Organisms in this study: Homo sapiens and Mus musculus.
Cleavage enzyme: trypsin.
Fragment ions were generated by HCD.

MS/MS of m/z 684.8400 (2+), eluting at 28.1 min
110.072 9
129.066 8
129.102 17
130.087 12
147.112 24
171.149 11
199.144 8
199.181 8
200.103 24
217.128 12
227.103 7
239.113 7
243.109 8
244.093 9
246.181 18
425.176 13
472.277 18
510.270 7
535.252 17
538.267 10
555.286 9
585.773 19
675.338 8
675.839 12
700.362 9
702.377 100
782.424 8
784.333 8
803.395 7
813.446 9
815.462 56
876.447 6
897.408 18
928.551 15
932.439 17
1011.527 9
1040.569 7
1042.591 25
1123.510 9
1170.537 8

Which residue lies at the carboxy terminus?
Lysine (K).

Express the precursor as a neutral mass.
Multiplying (m/z − 1.00728) by 2 gives a neutral mass of 1367.665 Da.

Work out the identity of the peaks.
- 110.072: imm H
- 129.102: y1-H2O
- 130.087: y1-NH3
- 147.112: y1
- 171.149: a2
- 199.144: b2
- 246.181: y2
- 472.277: y4
- 535.252: y9++
- 585.773: y10++
- 675.839: precursor-H2O++
- 784.333: b7
- 803.395: y7
- 897.408: b8
- 932.439: y8
- 1123.510: b10
- 1170.537: y10

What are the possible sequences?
{"VVTHEDCIPEVK": "highly likely"}

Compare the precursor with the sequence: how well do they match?
Computed m/z 684.8450, giving -7.3 ppm error.